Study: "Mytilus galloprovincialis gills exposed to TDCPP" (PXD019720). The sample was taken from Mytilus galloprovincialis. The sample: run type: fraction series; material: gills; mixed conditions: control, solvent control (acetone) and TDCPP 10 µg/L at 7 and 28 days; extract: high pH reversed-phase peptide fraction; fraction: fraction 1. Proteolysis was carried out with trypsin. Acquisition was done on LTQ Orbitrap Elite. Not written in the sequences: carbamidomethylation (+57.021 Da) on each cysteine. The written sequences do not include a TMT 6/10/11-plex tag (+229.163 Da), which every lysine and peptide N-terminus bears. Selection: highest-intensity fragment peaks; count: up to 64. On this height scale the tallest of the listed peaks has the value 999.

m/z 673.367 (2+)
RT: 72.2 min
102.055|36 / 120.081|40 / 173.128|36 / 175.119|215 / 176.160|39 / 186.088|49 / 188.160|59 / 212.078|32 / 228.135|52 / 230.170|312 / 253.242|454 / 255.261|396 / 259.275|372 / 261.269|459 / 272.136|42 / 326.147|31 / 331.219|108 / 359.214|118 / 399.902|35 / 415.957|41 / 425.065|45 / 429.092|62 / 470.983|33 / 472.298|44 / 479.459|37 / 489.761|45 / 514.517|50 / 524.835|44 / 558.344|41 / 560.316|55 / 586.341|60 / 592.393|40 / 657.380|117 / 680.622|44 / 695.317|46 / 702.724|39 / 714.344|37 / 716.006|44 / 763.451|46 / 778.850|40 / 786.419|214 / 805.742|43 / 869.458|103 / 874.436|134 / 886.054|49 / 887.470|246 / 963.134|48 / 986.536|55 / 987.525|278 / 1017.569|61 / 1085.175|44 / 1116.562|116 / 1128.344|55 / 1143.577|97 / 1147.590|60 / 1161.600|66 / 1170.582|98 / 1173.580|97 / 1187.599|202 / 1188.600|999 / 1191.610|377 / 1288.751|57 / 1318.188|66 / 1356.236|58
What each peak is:
  175.119 y1 +R
  560.316 y5
  874.436 y8 +NAE
  987.525 y9 +L
  359.214 b1 +E
  472.298 b2 +L
  586.341 b3 +N
  657.380 b4 +A
  786.419 b5 +E
  887.470 b6 +T
  986.536 b7 +V
  272.136 y2-NH3
  869.458 b6-H2O
  331.219 a1
  558.344 a3
  102.055 imm. E
  230.170 whole tag
Plausible peptides: {"ELNAETVANR": "99%"}
PTMs: only the fixed ones; Chemical formula: C53[13C]4H97N16[15N]O20; Intensity explained: 29%; Bonds covered: 8 of 9; Order not shown by the fragments: A8-N9